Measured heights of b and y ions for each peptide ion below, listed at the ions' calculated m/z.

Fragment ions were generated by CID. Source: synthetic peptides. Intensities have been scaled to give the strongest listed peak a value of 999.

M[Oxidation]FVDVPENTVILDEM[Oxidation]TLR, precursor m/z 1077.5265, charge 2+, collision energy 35
389.25|10 "y3"
394.18|64 "b3"
509.21|152 "b4"
536.29|17 "y4"
608.27|265 "b5"
665.33|54 "y5"
705.33|5 "b6"
725.37|2 "y12 2+"
773.89|50 "y13 2+"
780.36|131 "y6"
823.43|36 "y14 2+"
834.37|11 "b7"
893.44|166 "y7"
930.47|35 "y16 2+"
948.41|20 "b8"
1006.52|208 "y8"
1049.46|36 "b9"
1105.59|54 "y9"
1148.53|51 "b10"
1206.64|41 "y10"
1261.61|66 "b11"
1320.68|29 "y11"
1374.70|48 "b12"
1449.73|14 "y12"
1489.72|23 "b13"
1546.78|999 "y13"
1618.77|3 "b14"
1645.85|47 "y14"
1760.87|61 "y15"
1765.80|4 "b15"
1859.94|6 "y16"
1979.93|13 "b17"

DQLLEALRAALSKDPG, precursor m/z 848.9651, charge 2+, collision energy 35
244.09|3 "b2"
288.12|7 "y3"
357.18|7 "b3"
416.21|6 "y4"
457.76|1 "y9 2+"
470.26|6 "b4"
470.27|6 "b8 2+"
503.25|19 "y5"
505.79|6 "b9 2+"
514.30|1 "y10 2+"
541.30|4 "b10 2+"
549.82|1 "y11 2+"
597.85|3 "b11 2+"
599.30|3 "b5"
614.34|3 "y12 2+"
616.33|11 "y6"
641.36|19 "b12 2+"
670.34|9 "b6"
687.37|4 "y7"
705.41|59 "b13 2+"
727.42|17 "y14 2+"
758.40|8 "y8"
762.92|999 "b14 2+"
783.42|18 "b7"
791.45|52 "y15 2+"
811.45|43 "b15 2+"
914.51|10 "y9"
939.53|19 "b8"
1010.56|13 "b9"
1027.59|10 "y10"
1081.60|50 "b10"
1098.63|12 "y11"
1194.68|84 "b11"
1227.67|11 "y12"
1281.72|35 "b12"
1340.75|6 "y13"
1409.81|30 "b13"
1453.84|2 "y14"
1524.84|20 "b14"

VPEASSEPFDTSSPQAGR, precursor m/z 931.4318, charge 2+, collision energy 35
303.18|9 "y3"
326.17|14 "b3"
397.21|23 "b4"
431.24|5 "y4"
484.24|25 "b5"
528.29|163 "y5"
533.25|1 "y10 2+"
571.27|16 "b6"
581.78|17 "y11 2+"
615.32|87 "y6"
646.30|9 "y12 2+"
700.31|207 "b7"
702.35|90 "y7"
733.33|3 "y14 2+"
768.85|8 "y15 2+"
797.37|13 "b8"
803.40|239 "y8"
833.37|8 "y16 2+"
881.90|164 "y17 2+"
918.43|68 "y9"
944.44|10 "b9"
1059.46|120 "b10"
1065.50|27 "y10"
1160.51|18 "b11"
1162.55|999 "y11"
1247.54|22 "b12"
1291.59|94 "y12"
1334.57|38 "b13"
1378.62|109 "y13"
1431.63|2 "b14"
1465.66|98 "y14"
1536.69|38 "y15"
1559.69|10 "b15"
1630.72|16 "b16"
1665.74|21 "y16"
1687.74|7 "b17"
1762.79|2 "y17"

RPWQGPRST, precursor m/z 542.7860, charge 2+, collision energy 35
207.10|32 "y2"
230.63|1 "y4 2+"
254.16|249 "b2"
259.14|1 "y5 2+"
313.16|18 "b5 2+"
323.17|8 "y6 2+"
361.69|18 "b6 2+"
363.20|22 "y3"
416.21|15 "y7 2+"
439.74|999 "b7 2+"
440.24|999 "b3"
460.25|69 "y4"
464.74|211 "y8 2+"
483.26|906 "b8 2+"
517.27|153 "y5"
568.30|234 "b4"
625.32|185 "b5"
645.33|85 "y6"
722.37|50 "b6"
831.41|177 "y7"
878.47|7 "b7"
928.46|558 "y8"
965.51|8 "b8"